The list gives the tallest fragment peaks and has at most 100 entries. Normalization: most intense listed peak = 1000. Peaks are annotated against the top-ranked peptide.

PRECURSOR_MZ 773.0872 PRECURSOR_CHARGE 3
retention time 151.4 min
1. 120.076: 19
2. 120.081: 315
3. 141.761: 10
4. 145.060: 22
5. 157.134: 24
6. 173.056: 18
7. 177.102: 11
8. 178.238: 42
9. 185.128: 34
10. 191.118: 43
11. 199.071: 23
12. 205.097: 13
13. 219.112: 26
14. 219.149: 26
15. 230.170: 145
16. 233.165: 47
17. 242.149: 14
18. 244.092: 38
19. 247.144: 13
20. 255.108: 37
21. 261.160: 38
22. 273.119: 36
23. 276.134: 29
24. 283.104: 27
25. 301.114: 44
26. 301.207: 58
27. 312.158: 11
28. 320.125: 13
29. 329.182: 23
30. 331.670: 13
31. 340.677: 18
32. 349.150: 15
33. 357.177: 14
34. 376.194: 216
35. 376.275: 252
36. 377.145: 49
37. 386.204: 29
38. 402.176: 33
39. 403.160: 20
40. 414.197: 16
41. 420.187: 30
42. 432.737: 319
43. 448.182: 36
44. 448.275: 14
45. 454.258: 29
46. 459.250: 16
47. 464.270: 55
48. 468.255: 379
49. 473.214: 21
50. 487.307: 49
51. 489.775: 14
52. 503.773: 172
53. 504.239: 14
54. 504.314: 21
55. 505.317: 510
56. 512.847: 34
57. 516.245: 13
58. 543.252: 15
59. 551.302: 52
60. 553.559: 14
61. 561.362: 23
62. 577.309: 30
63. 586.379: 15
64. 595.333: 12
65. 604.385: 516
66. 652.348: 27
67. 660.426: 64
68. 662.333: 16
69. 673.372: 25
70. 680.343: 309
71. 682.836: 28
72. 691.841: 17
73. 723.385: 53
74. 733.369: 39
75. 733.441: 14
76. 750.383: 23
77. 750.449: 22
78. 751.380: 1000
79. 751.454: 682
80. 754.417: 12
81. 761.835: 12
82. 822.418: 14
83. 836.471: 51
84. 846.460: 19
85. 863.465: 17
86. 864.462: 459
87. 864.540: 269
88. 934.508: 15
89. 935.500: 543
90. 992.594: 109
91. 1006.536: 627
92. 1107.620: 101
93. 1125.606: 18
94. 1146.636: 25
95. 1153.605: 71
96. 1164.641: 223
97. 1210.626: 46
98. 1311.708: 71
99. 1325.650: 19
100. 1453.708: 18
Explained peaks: y1 (376.28) | y2 (505.32) | y3 (604.39) | y4 (751.45) | y5 (864.54) | y7 (992.59) | y8 (1107.62) | y9 (1164.64) | y10 (1311.71) | b1 (301.21) | b2 (464.27) | b3 (551.30) | b4 (680.34) | b5 (751.38) | b6 (864.46) | b7 (935.50) | b8 (1006.54) | b9 (1153.61) | b10 (1210.63) | b11 (1325.65) | b13 (1453.71) | y2-H2O (487.31) | y3-H2O (586.38) | y4-H2O (733.44) | y9-H2O (1146.64) | b4-H2O (662.33) | b5-H2O (733.37) | b6-H2O (846.46) | a4 (652.35) | a5 (723.39) | a6 (836.47) | a9 (1125.61) | internal GN[Deamidated]-CO (145.06) | internal AL-CO (157.13) | internal GN[Deamidated] (173.06) | internal FG-CO (177.10) | internal AL (185.13) | internal AF-CO (191.12) | internal FG (205.10) | internal AF (219.11) | internal FV-CO (219.15) | internal LF-CO (233.17) | internal GAL (242.15) | internal N[Deamidated]GA (244.09) | internal FV (247.14) | internal LF (261.16) | internal AFG (276.13) | internal GN[Deamidated]GA (301.11) | internal FGN[Deamidated] (320.13) | internal N[Deamidated]GAL (357.18) | internal FGN[Deamidated]G (377.15) | F immonium (120.08) | intact tag (230.17)
Assignment: [TMT6plex]-AYSEALAAFGN[Deamidated]GALFVEK[TMT6plex]
Est. probability: 0.99
PTMs: a TMT 6/10/11-plex tag on the N-terminus, deamidation on N11 and a TMT 6/10/11-plex tag on K18 | Mass error: -0.4 ppm | Bonds covered: 16 of 17 | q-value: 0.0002 | From protein: pyruvate carboxylase (PC, A0ABI8ASF2) | Species: Felis catus | Order not shown by the fragments: G12-A13

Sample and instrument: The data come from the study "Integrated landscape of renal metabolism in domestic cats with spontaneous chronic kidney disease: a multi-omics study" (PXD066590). Organism of origin: Felis catus. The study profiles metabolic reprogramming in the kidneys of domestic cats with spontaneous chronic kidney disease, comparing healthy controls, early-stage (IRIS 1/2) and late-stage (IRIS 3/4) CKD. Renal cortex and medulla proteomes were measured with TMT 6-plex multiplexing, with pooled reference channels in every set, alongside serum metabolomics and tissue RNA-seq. Proteins were subjected to digestion with trypsin. The spectra were recorded on Orbitrap Fusion Lumos.